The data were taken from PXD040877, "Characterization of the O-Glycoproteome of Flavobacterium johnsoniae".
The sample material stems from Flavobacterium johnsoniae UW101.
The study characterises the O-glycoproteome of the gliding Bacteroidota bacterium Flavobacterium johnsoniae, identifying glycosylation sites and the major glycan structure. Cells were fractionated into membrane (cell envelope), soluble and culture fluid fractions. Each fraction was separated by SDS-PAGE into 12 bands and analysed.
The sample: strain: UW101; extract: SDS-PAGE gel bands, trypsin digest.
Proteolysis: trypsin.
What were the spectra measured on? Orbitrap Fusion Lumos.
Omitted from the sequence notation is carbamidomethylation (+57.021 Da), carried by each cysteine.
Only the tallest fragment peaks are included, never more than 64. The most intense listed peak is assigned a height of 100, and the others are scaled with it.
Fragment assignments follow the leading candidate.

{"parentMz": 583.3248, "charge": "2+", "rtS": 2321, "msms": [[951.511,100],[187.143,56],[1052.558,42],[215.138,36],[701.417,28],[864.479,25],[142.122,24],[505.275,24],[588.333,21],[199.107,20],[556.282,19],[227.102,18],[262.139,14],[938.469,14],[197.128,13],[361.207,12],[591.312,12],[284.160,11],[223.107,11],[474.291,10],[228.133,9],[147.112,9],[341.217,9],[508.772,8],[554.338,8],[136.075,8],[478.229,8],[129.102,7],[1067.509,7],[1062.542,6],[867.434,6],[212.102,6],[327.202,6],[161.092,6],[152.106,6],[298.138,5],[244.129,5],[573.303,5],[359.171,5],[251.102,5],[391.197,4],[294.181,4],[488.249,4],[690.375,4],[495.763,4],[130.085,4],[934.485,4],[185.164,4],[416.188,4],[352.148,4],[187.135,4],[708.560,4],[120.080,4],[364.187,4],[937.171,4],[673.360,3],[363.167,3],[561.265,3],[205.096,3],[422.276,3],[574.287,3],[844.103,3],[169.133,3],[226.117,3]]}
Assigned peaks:
  147.112 y1 +K
  262.139 y2 +D
  361.207 y3 +V
  474.291 y4 +L
  588.333 y5 +N
  701.417 y6 +L
  864.479 y7 +Y
  951.511 y8 +S
  1052.558 y9 +T
  215.138 b2 +IT
  129.102 y1-H2O
  130.085 y1-NH3
  244.129 y2-H2O
  934.485 y8-NH3
  197.128 b2-H2O
  284.160 b3-H2O
  187.143 a2
  223.107 internal-SY-CO
  228.133 internal-LN
  251.102 internal-SY
  327.202 internal-NLV
  341.217 internal-LNL
  352.148 internal-TSY
  364.187 internal-SYL
  391.197 internal-YLN
  478.229 internal-SYLN
  136.075 imm. Y
Ranking:
1. ITSYLNLVDK [99%]
Modifications: none | Formula: C53H88N12O17 | Mass error: -3.4 ppm | Matched intensity: 63% | Precursor neutral mass: 1164.635 Da | Residues whose order the peaks leave open: none